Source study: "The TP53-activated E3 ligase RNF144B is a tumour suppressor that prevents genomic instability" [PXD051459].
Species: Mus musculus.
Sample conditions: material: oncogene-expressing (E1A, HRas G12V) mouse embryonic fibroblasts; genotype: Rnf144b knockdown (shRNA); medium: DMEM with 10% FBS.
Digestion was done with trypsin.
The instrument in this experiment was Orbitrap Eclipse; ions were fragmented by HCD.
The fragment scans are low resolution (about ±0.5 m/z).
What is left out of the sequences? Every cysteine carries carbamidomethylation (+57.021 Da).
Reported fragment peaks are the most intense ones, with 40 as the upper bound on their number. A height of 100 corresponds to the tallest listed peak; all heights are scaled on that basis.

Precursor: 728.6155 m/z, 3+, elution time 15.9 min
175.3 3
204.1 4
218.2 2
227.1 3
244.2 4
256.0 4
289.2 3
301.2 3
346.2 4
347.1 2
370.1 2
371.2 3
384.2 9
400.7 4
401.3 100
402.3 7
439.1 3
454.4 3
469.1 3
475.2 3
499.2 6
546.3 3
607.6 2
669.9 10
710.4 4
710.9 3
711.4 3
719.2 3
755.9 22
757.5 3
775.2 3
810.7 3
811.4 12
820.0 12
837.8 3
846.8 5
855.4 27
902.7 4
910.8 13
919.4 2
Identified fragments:
855.4 y15^2
755.9 y13^2
910.8 y16-NH3^2 or y16-H2O^2
820.0 y14^2
669.9 y11^2
244.2 y2-H2O
546.3 b5
475.2 b4
775.2 y7
919.4 y16^2
Sequence: (ac)-SGCQAQGDCCSRPCGAQDK
How sure: 90%
Explained intensity: 32% | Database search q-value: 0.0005 | Taxon: Mus musculus | Observed mass: 2182.825 Da